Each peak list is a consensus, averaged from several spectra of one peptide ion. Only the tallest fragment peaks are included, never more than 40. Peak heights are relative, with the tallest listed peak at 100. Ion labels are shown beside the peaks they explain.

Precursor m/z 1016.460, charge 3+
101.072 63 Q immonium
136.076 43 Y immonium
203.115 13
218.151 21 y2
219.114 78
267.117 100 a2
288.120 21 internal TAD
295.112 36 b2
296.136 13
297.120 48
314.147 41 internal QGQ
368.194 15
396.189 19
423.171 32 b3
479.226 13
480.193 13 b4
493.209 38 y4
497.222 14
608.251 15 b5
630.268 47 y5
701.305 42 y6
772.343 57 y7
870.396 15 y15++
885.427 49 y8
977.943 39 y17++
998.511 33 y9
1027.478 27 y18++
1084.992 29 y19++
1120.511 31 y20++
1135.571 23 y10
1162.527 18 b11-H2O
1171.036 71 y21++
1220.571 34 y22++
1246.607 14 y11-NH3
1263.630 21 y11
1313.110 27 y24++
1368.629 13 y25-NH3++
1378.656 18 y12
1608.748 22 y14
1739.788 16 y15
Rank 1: YMQGQVTADVSQMTEDQHLLAAHC(cam)DAK
Probability: 0.99
Mods: carbamidomethylation on C24
Intensity explained: 83%

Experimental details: The analysed material came from Escherichia coli. The fragments were produced by HCD.